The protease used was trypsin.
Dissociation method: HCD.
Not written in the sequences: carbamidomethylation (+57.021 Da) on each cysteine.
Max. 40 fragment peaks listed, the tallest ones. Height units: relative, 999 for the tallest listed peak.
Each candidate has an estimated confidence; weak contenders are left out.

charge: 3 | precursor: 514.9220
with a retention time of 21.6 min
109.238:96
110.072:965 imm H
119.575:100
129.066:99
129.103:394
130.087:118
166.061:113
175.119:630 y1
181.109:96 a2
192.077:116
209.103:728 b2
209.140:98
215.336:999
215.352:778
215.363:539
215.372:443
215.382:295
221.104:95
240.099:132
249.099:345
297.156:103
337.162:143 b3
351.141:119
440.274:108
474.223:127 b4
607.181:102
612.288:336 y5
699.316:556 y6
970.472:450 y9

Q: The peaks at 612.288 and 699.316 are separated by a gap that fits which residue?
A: The match is serine (S): gap 87.028, residue mass 87.032.

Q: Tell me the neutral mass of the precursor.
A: With 1.00728 as the proton mass, (m/z − 1.00728) × 3 = 1541.744 Da.

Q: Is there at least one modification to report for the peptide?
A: No modification to report.

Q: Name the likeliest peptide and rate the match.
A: AHQHVASLSGHQDR
How sure: 99%

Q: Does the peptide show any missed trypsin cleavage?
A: No site was missed.